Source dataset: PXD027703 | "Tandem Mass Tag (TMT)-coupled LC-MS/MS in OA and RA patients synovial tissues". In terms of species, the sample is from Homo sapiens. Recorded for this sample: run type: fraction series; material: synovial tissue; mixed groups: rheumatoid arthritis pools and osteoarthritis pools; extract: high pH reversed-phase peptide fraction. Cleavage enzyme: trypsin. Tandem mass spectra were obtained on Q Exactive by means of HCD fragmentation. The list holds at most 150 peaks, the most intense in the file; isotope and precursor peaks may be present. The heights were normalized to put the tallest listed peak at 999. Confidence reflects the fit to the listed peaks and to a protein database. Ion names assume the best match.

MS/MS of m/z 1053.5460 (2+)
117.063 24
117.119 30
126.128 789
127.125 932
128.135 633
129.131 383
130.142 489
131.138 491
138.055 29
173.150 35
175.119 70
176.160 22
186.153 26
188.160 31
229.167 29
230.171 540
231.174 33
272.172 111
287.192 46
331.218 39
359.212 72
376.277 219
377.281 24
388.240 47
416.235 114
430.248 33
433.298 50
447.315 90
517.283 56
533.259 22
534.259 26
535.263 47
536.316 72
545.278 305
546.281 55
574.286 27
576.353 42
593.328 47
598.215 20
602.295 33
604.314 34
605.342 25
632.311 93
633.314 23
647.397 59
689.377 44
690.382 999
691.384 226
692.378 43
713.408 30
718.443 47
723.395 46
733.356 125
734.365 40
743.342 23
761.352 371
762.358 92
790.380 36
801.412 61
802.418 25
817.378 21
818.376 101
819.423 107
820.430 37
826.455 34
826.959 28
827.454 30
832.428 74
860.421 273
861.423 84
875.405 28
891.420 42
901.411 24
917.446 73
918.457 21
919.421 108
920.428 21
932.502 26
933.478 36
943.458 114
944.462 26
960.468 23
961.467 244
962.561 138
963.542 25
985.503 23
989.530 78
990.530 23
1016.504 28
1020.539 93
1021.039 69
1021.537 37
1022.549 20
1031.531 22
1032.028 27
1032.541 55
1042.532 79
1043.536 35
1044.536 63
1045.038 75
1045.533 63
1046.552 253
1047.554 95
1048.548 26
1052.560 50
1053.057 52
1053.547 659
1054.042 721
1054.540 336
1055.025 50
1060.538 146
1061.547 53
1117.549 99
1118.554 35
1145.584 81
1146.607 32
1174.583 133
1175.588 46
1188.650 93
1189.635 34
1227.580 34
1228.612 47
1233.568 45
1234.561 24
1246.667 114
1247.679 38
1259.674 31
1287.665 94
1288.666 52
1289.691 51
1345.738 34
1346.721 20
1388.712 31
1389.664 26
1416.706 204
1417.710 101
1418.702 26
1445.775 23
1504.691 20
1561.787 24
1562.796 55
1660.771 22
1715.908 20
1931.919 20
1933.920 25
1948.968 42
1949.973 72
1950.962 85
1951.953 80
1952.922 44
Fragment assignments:
- y_1 +K[TMT6plex], 376.277
- y_3 +GC[Carbamidomethyl], 593.328
- y_4 +P, 690.382
- y_5 +E, 819.423
- y_6 +L, 932.502
- y_7 +G, 989.530
- y_8 +G, 1046.552
- y_10 +TV, 1246.667
- y_11 +V, 1345.738
- b_1 +[TMT6plex]-G, 287.192
- b_2 +E, 416.235
- b_3 +E, 545.278
- b_4 +S, 632.311
- b_5 +E, 761.352
- b_6 +V, 860.421
- b_7 +T, 961.467
- b_8 +V, 1060.538
- b_9 +G, 1117.549
- b_10 +G, 1174.583
- b_11 +L, 1287.665
- b_12 +E, 1416.706
- y_5-H2O, 801.412
- b_5-H2O, 743.342
- b_7-H2O, 943.458
- b_8-H2O, 1042.532
- a_2, 388.240
- a_3, 517.283
- a_4, 604.314
- a_5, 733.356
- a_6, 832.428
- a_7, 933.478
- a_8, 1032.541
- a_11, 1259.674
- a_12, 1388.712
- prec-H2O 2+, 1044.536
- prec 2+, 1053.547
- cleaved tag, 230.171
- reporter, 126.128
- reporter, 127.125
- reporter, 128.135
- reporter, 129.131
- reporter, 130.142
- reporter, 131.138
- cleaved tag isotope, 231.174
- y_1 isotope, 377.281
- b_3 isotope, 546.281
- b_4 isotope, 633.314
- y_4 isotope, 691.384
- a_5 isotope, 734.365
- b_5 isotope, 762.358
- y_5-H2O isotope, 802.418
- y_5 isotope, 820.430
- b_6 isotope, 861.423
- b_7-H2O isotope, 944.462
- y_7 isotope, 990.530
- b_8-H2O isotope, 1043.536
- prec-H2O 2+ isotope, 1045.038
- prec-H2O 2+ 2nd isotope, 1045.533
- y_8 isotope, 1047.554
- prec 2+ isotope, 1054.042
- prec 2+ 2nd isotope, 1054.540
- b_8 isotope, 1061.547
- b_9 isotope, 1118.554
- b_10 isotope, 1175.588
- y_10 isotope, 1247.679
- b_11 isotope, 1288.666
- b_12 isotope, 1417.710
- b_12 2nd isotope, 1418.702
Putative peptide: [TMT6plex]-GEESEVTVGGLEPGC[Carbamidomethyl]K[TMT6plex]
Assignment confidence: confident, 99%
PTMs: a TMT 6/10/11-plex tag on the N-terminus, carbamidomethylation on C15 and a TMT 6/10/11-plex tag on K16
Theoretical neutral mass: 2105.0716 Da
Matched intensity: 77%
Bonds covered: 14 of 15
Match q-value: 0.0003
Taxon: Homo sapiens
Neutral mass: 2105.077 Da
Order not shown by the fragments: G14-C15
Probable second peptide in the scan: [TMT6plex]-EADGSETPEPFAAEAK[TMT6plex] (2+), giving b_2 430.248, y_2 447.315, y_3 576.353, b_4 602.295, y_4 647.397, b_6 818.376, b_7 919.421, y_9 1188.650, y_10 1289.691, y_13 1562.796